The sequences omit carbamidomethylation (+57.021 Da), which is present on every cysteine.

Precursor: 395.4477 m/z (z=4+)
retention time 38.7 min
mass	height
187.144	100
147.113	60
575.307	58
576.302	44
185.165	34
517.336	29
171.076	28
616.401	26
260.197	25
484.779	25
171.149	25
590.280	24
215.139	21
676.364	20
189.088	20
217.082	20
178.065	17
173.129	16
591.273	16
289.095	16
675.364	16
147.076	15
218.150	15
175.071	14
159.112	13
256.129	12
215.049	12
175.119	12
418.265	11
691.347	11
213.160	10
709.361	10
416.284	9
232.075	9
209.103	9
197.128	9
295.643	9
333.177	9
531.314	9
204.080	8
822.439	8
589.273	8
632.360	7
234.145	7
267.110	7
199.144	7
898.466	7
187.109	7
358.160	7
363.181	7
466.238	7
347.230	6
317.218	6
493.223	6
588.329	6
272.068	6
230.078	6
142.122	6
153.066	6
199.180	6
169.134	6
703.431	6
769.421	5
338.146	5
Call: ACQIAHEHTDGVIK [90%]
Share of listed intensity explained: 14%; Backbone bonds with an ion: 8 of 13; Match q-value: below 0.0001; Order not fixed by the main ion series: A1-C2, Q3-H6, G11-V12
Assigned peaks: 147.113 y1, 260.197 y2, 416.284 y4, 531.314 y5, 632.360 y6, 769.421 y7, 898.466 y8, 232.075 b2, 204.080 a2

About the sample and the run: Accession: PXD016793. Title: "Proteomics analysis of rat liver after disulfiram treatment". The biological material was derived from Rattus norvegicus. Experimental condition: strain: Sprague-Dawley; material: liver; treatment: none (standard diet alone); dose: 0 mg/kg body weight; medium: standard diet; time: 12 weeks. Digested with trypsin. Instrument = Q Exactive; fragmentation = HCD.